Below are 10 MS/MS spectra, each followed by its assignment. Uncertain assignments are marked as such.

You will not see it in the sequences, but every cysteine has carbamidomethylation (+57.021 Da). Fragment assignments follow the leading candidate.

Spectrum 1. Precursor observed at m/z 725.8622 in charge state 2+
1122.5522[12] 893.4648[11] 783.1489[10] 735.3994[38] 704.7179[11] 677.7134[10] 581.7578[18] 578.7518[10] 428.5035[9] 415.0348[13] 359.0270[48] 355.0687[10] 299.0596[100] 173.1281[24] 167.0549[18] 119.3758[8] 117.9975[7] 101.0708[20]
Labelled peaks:
* 101.0708 = immonium Q
* 173.1281 = a2
* 735.3994 = y6
* 893.4648 = y8
* 1122.5522 = y10
Possible identities:
1. SLQNDGTPTYNLK, very likely, 85%
PTMs: none
Calculated monoisotopic mass: 1449.7100 Da
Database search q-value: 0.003
Termini: one end was not made by the enzyme
Order not fixed by the main ion series: S1-Q3, N4-D5, G6-T7, P8-K13

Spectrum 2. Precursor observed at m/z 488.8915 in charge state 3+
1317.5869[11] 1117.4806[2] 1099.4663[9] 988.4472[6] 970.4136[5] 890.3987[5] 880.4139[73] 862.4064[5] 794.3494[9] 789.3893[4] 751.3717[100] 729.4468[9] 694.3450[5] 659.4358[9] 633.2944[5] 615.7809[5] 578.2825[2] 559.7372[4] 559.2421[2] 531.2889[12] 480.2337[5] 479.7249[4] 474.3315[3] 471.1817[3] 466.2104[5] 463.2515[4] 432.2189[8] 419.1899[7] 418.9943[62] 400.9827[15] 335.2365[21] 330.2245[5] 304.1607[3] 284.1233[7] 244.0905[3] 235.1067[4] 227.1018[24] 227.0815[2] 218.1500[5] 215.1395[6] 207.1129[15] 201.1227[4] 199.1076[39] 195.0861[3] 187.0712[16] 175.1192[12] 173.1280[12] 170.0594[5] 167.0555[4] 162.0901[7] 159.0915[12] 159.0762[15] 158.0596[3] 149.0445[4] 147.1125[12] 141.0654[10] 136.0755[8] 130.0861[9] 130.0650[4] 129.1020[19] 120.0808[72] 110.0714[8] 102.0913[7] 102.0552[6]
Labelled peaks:
* 102.0552 = immonium E
* 110.0714 = immonium H
* 120.0808 = immonium F
* 129.1020 = y1-H2O
* 130.0861 = y1-NH3
* 147.1125 = y1
* 201.1227 = y2-NH3
* 207.1129 = a2
* 218.1500 = y2
* 235.1067 = b2
* 463.2515 = y5
* 466.2104 = y9 2+
* 559.2421 = y11 2+
* 578.2825 = y6
* 615.7809 = y12 2+
* 794.3494 = y8
* 970.4136 = y10-H2O
* 988.4472 = y10
* 1099.4663 = y11-H2O
* 1117.4806 = y11
* 1317.5869 = y13
Possible identities:
1. FSIEGHTDN[+0.9840]TGSAK, near certain, 98%
PTMs: deamidation on N9
Calculated monoisotopic mass: 1463.6529 Da
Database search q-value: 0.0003
Taxon: Flavobacterium johnsoniae
Order not fixed by the main ion series: T7-D8, T10-S12

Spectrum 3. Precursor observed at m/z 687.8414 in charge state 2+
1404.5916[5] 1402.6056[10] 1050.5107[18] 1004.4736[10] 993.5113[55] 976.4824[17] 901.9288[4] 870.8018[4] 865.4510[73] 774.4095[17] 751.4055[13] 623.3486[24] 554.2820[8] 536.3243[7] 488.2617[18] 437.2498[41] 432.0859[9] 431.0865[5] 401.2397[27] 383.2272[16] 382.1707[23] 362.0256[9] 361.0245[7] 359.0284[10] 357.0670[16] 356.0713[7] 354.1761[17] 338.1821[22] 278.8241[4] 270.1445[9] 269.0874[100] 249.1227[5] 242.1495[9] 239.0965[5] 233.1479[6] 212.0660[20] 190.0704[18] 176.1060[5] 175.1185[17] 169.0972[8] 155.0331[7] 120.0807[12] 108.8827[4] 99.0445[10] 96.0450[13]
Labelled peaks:
* 175.1185 = y1
* 212.0660 = b2
* 242.1495 = internal LQ
* 269.0874 = b3
* 338.1821 = y2
* 354.1761 = a4
* 382.1707 = b4
* 437.2498 = y3
* 623.3486 = y5
* 751.4055 = y6
* 865.4510 = y7
* 976.4824 = y8-NH3
* 993.5113 = y8
Possible identities:
1. N[-17.0265]NGLQNQSVVYR, long shot, 35%
2. NN[-17.0265]GLQNQSVVYR, long shot, 35%
Positional isomers that this scan does not fully resolve.

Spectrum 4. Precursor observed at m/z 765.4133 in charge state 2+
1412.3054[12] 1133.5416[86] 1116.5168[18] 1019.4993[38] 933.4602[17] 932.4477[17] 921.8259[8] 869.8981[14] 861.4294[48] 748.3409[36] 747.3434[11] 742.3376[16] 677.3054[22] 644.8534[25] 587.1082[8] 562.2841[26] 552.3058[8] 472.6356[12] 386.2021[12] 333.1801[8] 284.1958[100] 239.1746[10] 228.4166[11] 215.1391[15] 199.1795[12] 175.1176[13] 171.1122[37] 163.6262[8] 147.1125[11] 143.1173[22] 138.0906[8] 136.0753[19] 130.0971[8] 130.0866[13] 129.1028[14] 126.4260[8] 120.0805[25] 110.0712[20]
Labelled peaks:
* 129.1028 = y1-H2O
* 130.0866 = y1-NH3
* 143.1173 = a2
* 147.1125 = y1
* 171.1122 = b2
* 284.1958 = b3
* 333.1801 = y3
* 386.2021 = internal INSA
* 562.2841 = y5
* 677.3054 = y6
* 748.3409 = y7
* 861.4294 = y8
* 1019.4993 = y10
* 1116.5168 = y11-NH3
* 1133.5416 = y11
Possible identities:
1. GLLINSAIADTQAN[+0.9840]K, very likely, 95%
PTMs: deamidation on N14
Calculated monoisotopic mass: 1528.8097 Da
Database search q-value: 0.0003
Taxon: Flavobacterium johnsoniae
Order not fixed by the main ion series: G1-L2, S6-A7, T11-Q12, A13-N14

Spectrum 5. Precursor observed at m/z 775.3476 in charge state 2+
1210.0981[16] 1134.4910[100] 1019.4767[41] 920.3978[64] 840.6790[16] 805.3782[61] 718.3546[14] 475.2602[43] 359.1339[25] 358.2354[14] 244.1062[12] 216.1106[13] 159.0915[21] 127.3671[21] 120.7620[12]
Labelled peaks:
* 159.0915 = immonium W
* 216.1106 = internal GW-CO
* 244.1062 = internal GW
* 359.1339 = internal GWD
* 475.2602 = y5
* 718.3546 = y7
* 805.3782 = y8
* 920.3978 = y9
* 1019.4767 = y10
* 1134.4910 = y11
Possible identities:
1. ATGWDVDSQN[+0.9840]GTAAR, very likely, 90%
PTMs: deamidation on N10
Calculated monoisotopic mass: 1548.6805 Da
Order not fixed by the main ion series: A1-W4, Q9-N10, G11-R15

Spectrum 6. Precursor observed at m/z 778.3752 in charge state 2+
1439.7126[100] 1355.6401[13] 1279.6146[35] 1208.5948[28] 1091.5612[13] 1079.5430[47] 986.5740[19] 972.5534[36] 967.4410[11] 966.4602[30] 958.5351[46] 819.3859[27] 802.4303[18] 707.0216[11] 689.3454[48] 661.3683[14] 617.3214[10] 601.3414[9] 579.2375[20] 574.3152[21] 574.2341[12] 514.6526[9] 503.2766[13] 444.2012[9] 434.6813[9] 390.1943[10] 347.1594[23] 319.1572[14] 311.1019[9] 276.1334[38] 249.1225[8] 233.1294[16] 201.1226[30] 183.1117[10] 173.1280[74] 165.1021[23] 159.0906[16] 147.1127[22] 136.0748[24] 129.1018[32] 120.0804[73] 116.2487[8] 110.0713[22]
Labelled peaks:
* 120.0804 = immonium F
* 129.1018 = y1-H2O
* 147.1127 = y1
* 276.1334 = b2
* 617.3214 = y6
* 819.3859 = y8
* 966.4602 = y9
* 1079.5430 = y10
* 1208.5948 = y11
* 1279.6146 = y12
Possible identities:
1. FQAEIFSDGLNADK as its M+1 isotope, near certain, 99%
PTMs: none
Calculated monoisotopic mass: 1553.7362 Da
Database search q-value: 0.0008
Taxon: Flavobacterium johnsoniae
Order not fixed by the main ion series: F1-Q2, S7-D8, G9-D13

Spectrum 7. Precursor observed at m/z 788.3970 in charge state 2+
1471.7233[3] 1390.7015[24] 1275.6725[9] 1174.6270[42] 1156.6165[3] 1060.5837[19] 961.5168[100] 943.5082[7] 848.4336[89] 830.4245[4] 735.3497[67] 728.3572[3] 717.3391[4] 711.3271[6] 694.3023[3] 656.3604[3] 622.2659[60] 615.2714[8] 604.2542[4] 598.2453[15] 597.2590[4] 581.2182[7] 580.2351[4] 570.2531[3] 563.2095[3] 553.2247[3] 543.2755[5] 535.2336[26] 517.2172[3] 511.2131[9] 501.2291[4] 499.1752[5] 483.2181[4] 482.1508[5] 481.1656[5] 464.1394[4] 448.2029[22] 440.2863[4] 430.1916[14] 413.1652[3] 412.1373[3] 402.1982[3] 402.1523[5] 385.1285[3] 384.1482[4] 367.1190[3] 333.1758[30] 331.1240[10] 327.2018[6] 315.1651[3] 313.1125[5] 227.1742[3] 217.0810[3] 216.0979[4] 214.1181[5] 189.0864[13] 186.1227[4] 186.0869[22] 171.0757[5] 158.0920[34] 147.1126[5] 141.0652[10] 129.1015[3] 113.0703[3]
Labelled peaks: no assignments
Possible identities: no peptide assigned

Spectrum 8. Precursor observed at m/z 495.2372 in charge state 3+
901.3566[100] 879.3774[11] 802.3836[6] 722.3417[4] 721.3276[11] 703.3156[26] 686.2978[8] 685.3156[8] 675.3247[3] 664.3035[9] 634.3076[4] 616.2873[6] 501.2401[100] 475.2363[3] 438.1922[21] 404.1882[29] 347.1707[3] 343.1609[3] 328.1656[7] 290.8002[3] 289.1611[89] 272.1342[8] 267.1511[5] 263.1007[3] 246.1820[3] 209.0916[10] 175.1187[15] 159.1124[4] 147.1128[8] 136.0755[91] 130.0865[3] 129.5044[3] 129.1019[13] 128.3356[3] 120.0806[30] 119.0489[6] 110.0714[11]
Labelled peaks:
* 120.0806 = immonium F
* 136.0755 = immonium Y
* 175.1187 = y1
* 209.0916 = b2-NH3
* 272.1342 = y2-NH3
* 289.1611 = y2
* 404.1882 = y3
* 501.2401 = y4
* 616.2873 = b5-H2O
* 664.3035 = y5
* 703.3156 = b6-H2O
* 721.3276 = b6
* 802.3836 = b7-H2O
Possible identities:
1. QPFFNSVYPN[+0.9840]NR, near certain, 99%
PTMs: deamidation on N10
Calculated monoisotopic mass: 1482.6892 Da
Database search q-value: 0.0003
Order not fixed by the main ion series: Q1-S6

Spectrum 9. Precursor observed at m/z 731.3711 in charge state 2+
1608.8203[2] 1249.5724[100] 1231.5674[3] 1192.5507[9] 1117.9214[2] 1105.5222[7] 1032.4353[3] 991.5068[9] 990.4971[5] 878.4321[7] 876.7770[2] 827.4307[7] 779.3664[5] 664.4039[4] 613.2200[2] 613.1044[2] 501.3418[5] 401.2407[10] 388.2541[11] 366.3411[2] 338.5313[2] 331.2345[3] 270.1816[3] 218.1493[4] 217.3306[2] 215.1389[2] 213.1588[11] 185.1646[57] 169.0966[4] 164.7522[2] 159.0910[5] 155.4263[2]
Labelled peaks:
* 185.1646 = a2
* 213.1588 = b2
* 218.1493 = y2
* 270.1816 = b3
* 331.2345 = y3
* 388.2541 = y4
* 501.3418 = y5
* 664.4039 = y6
* 827.4307 = y7
* 990.4971 = y8
* 1105.5222 = y9
* 1192.5507 = y10
* 1231.5674 = y11-H2O
* 1249.5724 = y11
Possible identities:
1. VIGSDYM[+31.9898]YLGLAK, very likely, 90%
PTMs: dioxidation on M7
Calculated monoisotopic mass: 1460.7221 Da
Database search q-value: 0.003
Order not fixed by the main ion series: V1-I2, A12-K13

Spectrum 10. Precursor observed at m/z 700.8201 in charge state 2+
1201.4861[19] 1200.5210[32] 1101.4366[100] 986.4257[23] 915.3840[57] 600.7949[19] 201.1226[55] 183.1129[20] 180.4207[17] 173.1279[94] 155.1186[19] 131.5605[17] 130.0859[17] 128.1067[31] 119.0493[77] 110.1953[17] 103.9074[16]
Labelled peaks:
* 130.0859 = y1-NH3
* 173.1279 = a2
* 183.1129 = b2-H2O
* 201.1226 = b2
* 915.3840 = y7
* 986.4257 = y8
* 1101.4366 = y9
* 1200.5210 = y10
Possible identities:
1. VTVDAN[+0.9840]YNFNDK, long shot, 35%
2. VTVDANYN[+0.9840]FNDK, long shot, 35%
3. VTVDANYNFN[+0.9840]DK, long shot, 15%
Positional isomers that this scan does not fully resolve.

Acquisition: Sample: Flavobacterium johnsoniae. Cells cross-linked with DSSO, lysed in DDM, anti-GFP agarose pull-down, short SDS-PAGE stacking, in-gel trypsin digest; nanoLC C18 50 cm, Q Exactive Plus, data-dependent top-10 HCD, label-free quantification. Digested with trypsin. Instrument for these spectra: Q Exactive Plus. Processing: isotope clusters collapsed and converted to charge 1; other peaks left as measured.